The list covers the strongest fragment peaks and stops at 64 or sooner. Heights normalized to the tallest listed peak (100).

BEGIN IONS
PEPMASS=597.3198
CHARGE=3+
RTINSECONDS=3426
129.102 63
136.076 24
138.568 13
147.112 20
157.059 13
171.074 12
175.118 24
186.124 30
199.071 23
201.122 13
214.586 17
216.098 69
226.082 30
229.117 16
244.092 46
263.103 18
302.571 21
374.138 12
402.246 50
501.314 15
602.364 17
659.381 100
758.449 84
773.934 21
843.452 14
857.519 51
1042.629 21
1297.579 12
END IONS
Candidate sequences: {"NEFDLEGKVVGTVAVGR": "99%"}
Mods: none | Chemical formula: C78H128N22O26 | Calculated mass: 1788.9370 Da | Precursor mass error: +0.3 ppm | Explained intensity: 73% | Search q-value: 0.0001 | Protein's organism: Aspergillus brasiliensis
Annotation:
175.12  y1
402.25  y4
501.31  y5
602.36  y6
659.38  y7
758.45  y8
857.52  y9
1042.63  y11
773.93  y15++
244.09  b2
226.08  b2-H2O
374.14  b3-NH3
216.10  a2
186.12  GK internal
201.12  TV internal
229.12  DL internal
263.10  FD internal

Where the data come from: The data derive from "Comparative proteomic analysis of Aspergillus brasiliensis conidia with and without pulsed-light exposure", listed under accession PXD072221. The material is from Aspergillus brasiliensis CBS 101740. Conditions of this sample: strain: CBS 101740; material: conidia; treatment: pulsed light; dose: 1.24 J/cm2. Enzyme: trypsin. MS/MS acquired on Q Exactive HF.